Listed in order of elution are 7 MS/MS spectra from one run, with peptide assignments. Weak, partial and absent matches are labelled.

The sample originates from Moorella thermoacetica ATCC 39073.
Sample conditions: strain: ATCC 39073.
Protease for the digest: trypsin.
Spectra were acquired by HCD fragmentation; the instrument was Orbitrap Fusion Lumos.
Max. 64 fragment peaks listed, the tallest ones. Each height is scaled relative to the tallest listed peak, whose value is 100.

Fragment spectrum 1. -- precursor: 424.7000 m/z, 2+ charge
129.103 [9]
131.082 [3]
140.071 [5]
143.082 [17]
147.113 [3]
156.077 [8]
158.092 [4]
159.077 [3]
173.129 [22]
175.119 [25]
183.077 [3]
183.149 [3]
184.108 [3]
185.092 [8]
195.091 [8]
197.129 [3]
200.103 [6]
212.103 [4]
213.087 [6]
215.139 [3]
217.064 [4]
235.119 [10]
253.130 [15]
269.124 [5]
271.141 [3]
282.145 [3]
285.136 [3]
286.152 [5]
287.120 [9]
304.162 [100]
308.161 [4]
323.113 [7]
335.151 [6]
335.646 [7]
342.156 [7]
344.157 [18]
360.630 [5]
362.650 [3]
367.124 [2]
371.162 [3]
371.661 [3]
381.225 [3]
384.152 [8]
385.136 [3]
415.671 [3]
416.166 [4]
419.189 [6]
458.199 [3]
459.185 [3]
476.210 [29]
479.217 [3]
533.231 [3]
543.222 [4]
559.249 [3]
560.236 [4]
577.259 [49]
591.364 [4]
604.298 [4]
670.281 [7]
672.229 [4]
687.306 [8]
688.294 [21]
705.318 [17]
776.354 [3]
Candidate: SAAEM(ox)PAR
ID confidence: fair, 80%
Labelled peaks: 175.119 (y1), 159.077 (b2), 158.092 (y1-NH3), 212.103 (b3-H2O), 131.082 (a2)

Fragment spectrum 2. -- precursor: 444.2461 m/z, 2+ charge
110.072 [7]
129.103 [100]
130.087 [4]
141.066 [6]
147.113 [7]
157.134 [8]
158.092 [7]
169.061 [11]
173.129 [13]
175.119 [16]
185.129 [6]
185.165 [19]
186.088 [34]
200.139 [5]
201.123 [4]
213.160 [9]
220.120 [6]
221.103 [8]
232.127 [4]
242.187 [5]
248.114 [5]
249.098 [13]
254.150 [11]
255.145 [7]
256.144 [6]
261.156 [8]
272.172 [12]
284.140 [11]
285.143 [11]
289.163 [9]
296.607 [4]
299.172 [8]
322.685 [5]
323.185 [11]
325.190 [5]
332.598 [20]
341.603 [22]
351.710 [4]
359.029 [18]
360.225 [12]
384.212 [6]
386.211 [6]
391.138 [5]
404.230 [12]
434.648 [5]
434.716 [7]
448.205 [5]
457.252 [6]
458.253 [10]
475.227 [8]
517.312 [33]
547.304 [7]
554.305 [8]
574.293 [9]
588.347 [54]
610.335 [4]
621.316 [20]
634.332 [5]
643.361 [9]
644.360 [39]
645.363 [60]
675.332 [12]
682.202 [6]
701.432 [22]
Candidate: VLAGVDGEK
ID confidence: fair, 65%
Labelled peaks: 147.113 (y1), 448.205 (y4), 675.332 (y7), 213.160 (b2), 129.103 (y1-H2O), 130.087 (y1-NH3), 185.165 (a2)
Probably co-isolated: ANIAIQTR, charge 2, m/z 443.76; its peaks: 175.119 (y1), 186.088 (b2), 299.172 (b3), 517.312 (y4), 588.347 (y5), 701.432 (y6)

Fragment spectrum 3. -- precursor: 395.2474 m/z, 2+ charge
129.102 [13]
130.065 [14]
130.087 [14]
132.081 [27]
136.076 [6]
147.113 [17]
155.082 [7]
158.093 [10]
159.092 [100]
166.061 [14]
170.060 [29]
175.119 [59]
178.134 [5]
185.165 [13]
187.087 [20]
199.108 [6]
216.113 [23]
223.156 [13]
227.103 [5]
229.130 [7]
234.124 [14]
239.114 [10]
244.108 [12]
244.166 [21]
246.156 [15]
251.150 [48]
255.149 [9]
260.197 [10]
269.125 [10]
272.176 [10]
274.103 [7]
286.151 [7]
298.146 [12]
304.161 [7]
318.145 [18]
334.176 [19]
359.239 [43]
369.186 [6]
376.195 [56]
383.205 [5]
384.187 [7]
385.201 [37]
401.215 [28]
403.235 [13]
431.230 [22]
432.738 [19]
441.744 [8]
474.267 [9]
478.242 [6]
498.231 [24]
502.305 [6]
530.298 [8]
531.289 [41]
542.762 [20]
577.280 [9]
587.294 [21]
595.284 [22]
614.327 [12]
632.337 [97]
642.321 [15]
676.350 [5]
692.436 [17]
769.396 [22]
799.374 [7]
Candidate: LYGPVIK
ID confidence: good, 85%
Modifications: none; Mass error: +0.8 ppm; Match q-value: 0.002; Stretches of unproven order: L1-G3
Labelled peaks: 147.113 (y1), 260.197 (y2), 334.176 (b3), 431.230 (b4), 530.298 (b5), 129.102 (y1-H2O), 130.087 (y1-NH3), 403.235 (a4), 502.305 (a5), 136.076 (imm Y)

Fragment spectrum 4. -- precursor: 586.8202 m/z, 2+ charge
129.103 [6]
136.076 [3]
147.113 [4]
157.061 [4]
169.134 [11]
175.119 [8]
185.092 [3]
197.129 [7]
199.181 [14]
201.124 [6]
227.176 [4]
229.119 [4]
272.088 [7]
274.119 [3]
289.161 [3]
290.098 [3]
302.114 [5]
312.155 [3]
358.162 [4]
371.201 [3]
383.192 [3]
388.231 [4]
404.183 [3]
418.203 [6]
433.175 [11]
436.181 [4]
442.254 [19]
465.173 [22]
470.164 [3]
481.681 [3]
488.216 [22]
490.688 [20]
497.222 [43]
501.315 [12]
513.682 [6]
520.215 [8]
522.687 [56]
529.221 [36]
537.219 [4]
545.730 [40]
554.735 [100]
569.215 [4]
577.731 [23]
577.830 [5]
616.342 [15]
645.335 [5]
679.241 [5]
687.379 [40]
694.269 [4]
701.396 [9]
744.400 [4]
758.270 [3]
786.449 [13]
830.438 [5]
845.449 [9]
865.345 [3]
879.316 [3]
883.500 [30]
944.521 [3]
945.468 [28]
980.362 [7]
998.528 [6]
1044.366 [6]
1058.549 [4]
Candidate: ILDEIGIGGER isolated at M+1
ID confidence: fair, 75%
Labelled peaks: 175.119 (y1), 418.203 (y4), 701.396 (y7), 830.438 (y8), 945.468 (y9), 1058.549 (y10), 227.176 (b2), 199.181 (a2)

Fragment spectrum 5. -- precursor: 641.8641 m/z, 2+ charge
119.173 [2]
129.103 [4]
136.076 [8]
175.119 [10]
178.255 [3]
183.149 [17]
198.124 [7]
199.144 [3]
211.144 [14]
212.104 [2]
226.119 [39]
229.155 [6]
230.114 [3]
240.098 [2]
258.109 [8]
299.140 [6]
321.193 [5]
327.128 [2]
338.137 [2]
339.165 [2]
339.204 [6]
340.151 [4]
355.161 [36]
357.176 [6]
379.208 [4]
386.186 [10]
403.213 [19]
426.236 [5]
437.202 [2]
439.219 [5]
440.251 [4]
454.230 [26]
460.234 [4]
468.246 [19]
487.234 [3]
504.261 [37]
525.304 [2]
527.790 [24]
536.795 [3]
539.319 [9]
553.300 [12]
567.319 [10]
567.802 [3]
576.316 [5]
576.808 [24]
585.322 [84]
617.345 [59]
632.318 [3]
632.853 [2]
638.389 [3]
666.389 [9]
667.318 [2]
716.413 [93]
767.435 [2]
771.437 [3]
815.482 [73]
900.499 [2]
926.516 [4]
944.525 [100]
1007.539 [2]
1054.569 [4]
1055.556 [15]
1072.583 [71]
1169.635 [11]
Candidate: LPQEVVITPMR
ID confidence: firm, 99%
Modifications: none; Mass error: +1.7 ppm; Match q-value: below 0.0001; Stretches of unproven order: P9-M10
Labelled peaks: 175.119 (y1), 403.213 (y3), 504.261 (y4), 617.345 (y5), 716.413 (y6), 815.482 (y7), 944.525 (y8), 1072.583 (y9), 536.795 (y9^2+), 1169.635 (y10), 585.322 (y10^2+), 211.144 (b2), 339.204 (b3), 468.246 (b4), 567.319 (b5), 666.389 (b6), 386.186 (y3-NH3), 487.234 (y4-NH3), 926.516 (y8-H2O), 1054.569 (y9-H2O), 1055.556 (y9-NH3), 527.790 (y9-H2O^2+), 576.316 (y10-H2O^2+), 576.808 (y10-NH3^2+), 321.193 (b3-H2O), 183.149 (a2), 440.251 (a4), 539.319 (a5), 638.389 (a6), 632.853 (prec-H2O^2+), 198.124 (int. PQ-CO), 199.144 (int. VV), 226.119 (int. PQ), 230.114 (int. QE-CO), 240.098 (int. QE-H2O), 258.109 (int. QE), 339.165 (int. QEV-H2O), 355.161 (int. PQE), 357.176 (int. QEV), 454.230 (int. PQEV), 553.300 (int. PQEVV)

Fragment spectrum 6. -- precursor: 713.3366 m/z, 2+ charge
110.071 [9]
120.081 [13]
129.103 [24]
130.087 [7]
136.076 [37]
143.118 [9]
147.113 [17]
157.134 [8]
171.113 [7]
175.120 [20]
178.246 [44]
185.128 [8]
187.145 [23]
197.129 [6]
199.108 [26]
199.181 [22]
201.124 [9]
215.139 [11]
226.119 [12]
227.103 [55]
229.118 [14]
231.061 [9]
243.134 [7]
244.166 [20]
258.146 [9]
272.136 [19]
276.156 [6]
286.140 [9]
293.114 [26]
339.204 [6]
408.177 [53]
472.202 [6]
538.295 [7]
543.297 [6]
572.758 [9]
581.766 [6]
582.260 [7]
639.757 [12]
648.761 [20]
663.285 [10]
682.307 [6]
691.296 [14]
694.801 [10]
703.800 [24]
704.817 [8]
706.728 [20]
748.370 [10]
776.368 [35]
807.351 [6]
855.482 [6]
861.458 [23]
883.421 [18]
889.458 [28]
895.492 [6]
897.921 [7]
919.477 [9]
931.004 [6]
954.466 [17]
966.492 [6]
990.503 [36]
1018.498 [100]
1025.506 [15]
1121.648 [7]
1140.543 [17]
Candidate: RDGNYGLIEPEY
ID confidence: good, 90%
Modifications: none; Mass error: +1.0 ppm; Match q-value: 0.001; Stretches of unproven order: R1-D2, G3-G6, P10-Y12
Labelled peaks: 408.177 (y3), 272.136 (b2), 663.285 (b6), 776.368 (b7), 889.458 (b8), 1018.498 (b9), 293.114 (y2-H2O), 748.370 (a7), 861.458 (a8), 990.503 (a9), 704.817 (prec-NH3^2+), 136.076 (imm Y)

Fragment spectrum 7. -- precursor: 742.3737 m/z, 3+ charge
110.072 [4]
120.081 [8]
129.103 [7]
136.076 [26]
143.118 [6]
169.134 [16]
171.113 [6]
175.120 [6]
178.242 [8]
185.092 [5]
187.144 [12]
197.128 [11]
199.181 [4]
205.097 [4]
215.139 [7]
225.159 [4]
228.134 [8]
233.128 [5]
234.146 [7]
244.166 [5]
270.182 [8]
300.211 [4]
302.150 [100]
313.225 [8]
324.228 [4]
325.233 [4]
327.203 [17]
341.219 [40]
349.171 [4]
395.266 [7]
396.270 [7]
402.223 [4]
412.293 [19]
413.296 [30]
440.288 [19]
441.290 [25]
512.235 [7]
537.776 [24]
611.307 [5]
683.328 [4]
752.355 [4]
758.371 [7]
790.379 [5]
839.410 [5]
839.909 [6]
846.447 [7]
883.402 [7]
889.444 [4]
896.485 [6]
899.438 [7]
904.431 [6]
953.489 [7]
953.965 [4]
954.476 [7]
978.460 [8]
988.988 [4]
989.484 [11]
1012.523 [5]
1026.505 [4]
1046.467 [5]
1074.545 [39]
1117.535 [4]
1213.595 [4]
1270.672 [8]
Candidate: GQVHLSYGGIPYGYGWVFPK
ID confidence: tentative, 60%
Labelled peaks: 244.166 (y2), 953.489 (y8), 1213.595 (y10), 899.438 (b9), 1012.523 (b10), 129.103 (y1-H2O), 110.072 (imm H), 120.081 (imm F), 136.076 (imm Y)
Probably co-isolated: IIGDHTDMYAQGYFVYDSK, charge 3, m/z 741.67; its peaks: 234.146 (y2), 349.171 (y3), 512.235 (y4), 611.307 (y5), 752.355 (b7), 758.371 (y6), 883.402 (b8), 978.460 (y8), 1046.467 (b9)